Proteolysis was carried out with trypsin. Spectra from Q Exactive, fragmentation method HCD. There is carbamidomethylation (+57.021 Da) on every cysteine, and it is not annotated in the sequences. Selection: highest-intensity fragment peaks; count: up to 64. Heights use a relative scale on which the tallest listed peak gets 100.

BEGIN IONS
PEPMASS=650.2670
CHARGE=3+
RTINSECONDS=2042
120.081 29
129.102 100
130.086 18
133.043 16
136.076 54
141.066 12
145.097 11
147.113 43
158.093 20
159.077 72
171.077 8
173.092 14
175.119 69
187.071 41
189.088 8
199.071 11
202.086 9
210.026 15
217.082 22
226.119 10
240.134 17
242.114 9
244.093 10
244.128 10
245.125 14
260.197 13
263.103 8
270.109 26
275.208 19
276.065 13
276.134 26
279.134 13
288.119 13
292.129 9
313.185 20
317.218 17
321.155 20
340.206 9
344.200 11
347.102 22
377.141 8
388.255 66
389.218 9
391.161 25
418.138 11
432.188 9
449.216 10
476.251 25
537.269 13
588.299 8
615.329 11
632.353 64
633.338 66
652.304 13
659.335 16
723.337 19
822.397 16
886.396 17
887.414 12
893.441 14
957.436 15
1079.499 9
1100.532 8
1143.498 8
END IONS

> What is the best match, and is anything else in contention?
DATDTAACDAAYADM(+15.99)DKK [99%]

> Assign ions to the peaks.
129.102  y1-H2O
130.086  y1-NH3
133.043  imm. C(cam)
136.076  imm. Y
147.113  y1
159.077  a2
187.071  b2
226.119  internal-TAA-H2O
244.128  internal-TAA
270.109  b3-H2O
275.208  y2
288.119  b3
347.102  internal-ACD
418.138  internal-AACD
537.269  y4
588.299  y5-CH4SO
652.304  y5
659.335  y6-CH4SO
723.337  y6
822.397  y7-CH4SO
886.396  y7
893.441  y8-CH4SO
957.436  y8
1079.499  y10-CH4SO
1143.498  y10

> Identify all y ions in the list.
y1, y2, y4, y5, y6, y7, y8 and y10.

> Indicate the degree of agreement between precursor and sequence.
Against the calculated m/z of 650.2682, the error is -1.8 ppm.

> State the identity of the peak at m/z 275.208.
m/z 275.208 represents y2, namely the last 2 residues (KK), charge 1+.

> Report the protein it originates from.
Conserved domain protein (TDE_0572, Q73Q71), residues 208 to 225.